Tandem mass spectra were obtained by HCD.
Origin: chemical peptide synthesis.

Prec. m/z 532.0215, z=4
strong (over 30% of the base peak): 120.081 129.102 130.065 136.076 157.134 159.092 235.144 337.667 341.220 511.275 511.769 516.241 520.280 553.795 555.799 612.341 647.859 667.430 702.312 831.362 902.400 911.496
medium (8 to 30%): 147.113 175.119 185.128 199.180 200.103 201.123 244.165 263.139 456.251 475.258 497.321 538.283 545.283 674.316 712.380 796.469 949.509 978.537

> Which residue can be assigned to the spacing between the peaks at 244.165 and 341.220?
The gap comes to 97.055. The residue that fits is proline (P), residue mass 97.053.

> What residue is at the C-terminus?
Lysine, i.e. K.

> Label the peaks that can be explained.
147.113 y1 +K | 244.165 y2 +P | 341.220 y3 +P | 497.321 y4 +R | 667.430 y6 +GL | 796.469 y7 +E | 911.496 y8 +D | 456.251 y8 2+ | 520.280 y9 2+ +Q | 555.799 y10 2+ +A | 612.341 y11 2+ +L | 647.859 y12 2+ +A | 712.380 y13 2+ +E | 475.258 y13 3+ | 516.241 b4 | 831.362 b6 +WE | 902.400 b7 +A | 129.102 y1-H2O | 511.275 y9-H2O 2+ | 511.769 y9-NH3 2+ | 157.134 AL-CO internal | 185.128 AL internal | 200.103 AQ internal | 159.092 imm W

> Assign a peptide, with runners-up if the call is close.
ERETWEALAQDEGLRPPK, 99%